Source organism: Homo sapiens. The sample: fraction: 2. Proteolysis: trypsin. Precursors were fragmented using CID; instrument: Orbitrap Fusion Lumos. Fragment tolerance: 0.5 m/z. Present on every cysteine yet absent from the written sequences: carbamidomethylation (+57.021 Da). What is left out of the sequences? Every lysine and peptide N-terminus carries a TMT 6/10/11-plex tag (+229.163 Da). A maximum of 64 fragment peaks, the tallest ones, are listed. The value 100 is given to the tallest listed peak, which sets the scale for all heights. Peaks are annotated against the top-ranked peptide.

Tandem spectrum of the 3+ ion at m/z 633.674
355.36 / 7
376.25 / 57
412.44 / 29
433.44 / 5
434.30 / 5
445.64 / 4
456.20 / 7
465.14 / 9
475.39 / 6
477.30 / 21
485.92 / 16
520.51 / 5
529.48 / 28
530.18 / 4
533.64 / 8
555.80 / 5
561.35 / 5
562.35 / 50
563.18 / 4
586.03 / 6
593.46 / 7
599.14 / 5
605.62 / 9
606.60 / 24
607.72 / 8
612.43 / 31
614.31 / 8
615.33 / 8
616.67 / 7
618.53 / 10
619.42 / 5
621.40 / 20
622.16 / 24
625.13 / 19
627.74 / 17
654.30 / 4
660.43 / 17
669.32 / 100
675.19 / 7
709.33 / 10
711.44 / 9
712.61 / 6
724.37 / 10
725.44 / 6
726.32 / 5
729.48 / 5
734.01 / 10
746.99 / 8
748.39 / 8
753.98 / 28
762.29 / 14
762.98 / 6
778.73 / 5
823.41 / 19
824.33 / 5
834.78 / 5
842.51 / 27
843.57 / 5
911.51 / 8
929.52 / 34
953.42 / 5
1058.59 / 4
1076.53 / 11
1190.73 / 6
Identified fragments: 376.25 is y_1 +K; 562.35 is y_2 +W; 709.33 is y_3 +M[Oxidation]; 355.36 is y_3++; 823.41 is y_4 +N; 412.44 is y_4++; 485.92 is y_5++ +F; 529.48 is y_6++ +S; 586.03 is y_7++ +L; 729.48 is b_5; 842.51 is b_6 +L; 929.52 is b_7 +S; 465.14 is b_7++; 1076.53 is b_8 +F; 1190.73 is b_9 +N; 669.32 is b_10++ +M[Oxidation]; 762.29 is b_11++ +W; 953.42 is y_5-NH3; 711.44 is b_5-H2O; 911.51 is b_7-H2O; 456.20 is b_7-H2O++; 1058.59 is b_8-H2O; 660.43 is b_10-H2O++; 614.31 is a_4; 627.74 is precursor-H2O+++; 563.18 is y_2 M+1; 824.33 is y_4 M+1; 843.57 is b_6 M+1
Match: IDPSSLSFNM[Oxidation]WK - 99%
Molecular formula: C81[13C]8H137N17[15N]2O24S | Calculated mass: 1898.0014 Da | Explained intensity: 59% | Bonds covered: 7 of 11 | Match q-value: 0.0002 | From protein: Scavenger receptor class B member 1 (SCARB1, Q8WTV0) | Protein positions: 46-57 | Organism: Homo sapiens | Observed mass: 1898.000 Da | Order not shown by the fragments: I1-S5